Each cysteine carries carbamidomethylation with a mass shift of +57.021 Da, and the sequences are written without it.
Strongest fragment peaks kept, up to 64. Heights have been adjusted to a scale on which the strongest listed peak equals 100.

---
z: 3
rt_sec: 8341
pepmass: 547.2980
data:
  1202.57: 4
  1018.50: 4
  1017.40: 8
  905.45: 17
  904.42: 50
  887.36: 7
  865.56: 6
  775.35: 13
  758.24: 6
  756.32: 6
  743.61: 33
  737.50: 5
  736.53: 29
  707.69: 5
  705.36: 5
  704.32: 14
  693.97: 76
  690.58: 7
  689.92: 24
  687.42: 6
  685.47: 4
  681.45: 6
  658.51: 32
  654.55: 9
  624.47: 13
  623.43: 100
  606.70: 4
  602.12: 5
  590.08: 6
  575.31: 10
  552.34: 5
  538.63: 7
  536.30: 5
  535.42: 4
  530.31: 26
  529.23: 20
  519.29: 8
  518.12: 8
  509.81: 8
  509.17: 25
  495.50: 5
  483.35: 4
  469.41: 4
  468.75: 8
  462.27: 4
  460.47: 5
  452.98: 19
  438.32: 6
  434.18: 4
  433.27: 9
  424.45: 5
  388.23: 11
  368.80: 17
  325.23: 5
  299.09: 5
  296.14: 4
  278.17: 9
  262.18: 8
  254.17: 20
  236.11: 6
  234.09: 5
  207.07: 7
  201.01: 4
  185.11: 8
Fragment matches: a2 (234.09); y2 (254.17); b2 (262.18); y3 (325.23); y7^2+ (368.80); b7^2+ (388.23); y8^2+ (433.27); y4 (438.32); b8^2+ (452.98); b4 (462.27); y9^2+ (468.75); b9^2+ (509.17); y5-NH3 (535.42); y5 (552.34); b5 (575.31); y11^2+ (590.08); y6 (623.43); y6 13C (624.47); y12^2+ (654.55); b12^2+ (658.51); y13^2+ (689.92); b13^2+ (693.97); b6 (704.32); b6 13C (705.36); y7 (736.53); y7 13C (737.50); b14^2+ (743.61); b7 (775.35); y8 (865.56); b8-NH3 (887.36); b8 (904.42); b8 13C (905.45); b9 (1017.40); b9 13C (1018.50); b11 (1202.57)
Best hit: NFAEIEAEIANLAVK[+8.0142]
Confidence: 99%
Formula: C67[13C]6H118N16[15N]2O24
Calculated monoisotopic mass: 1638.8708 Da
Matched intensity: 75%
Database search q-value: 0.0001
Protein: Dihydrolipoyllysine-residue succinyltransferase component of 2-oxoglutarate dehydrogenase complex (odhB, Q99U75)
Residues: 307-321
Observed mass: 1638.872 Da

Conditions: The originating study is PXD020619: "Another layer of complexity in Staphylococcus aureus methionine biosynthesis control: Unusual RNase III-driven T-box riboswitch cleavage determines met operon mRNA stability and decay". Sample organism: Staphylococcus aureus subsp. aureus str. Newman. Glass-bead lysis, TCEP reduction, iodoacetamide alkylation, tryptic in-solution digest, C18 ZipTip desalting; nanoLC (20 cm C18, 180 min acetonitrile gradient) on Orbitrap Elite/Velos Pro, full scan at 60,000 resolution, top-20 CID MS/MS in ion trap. Proteolysis: trypsin. Which fragmentation method? CID. Expect fragment mass errors of up to 0.5 m/z.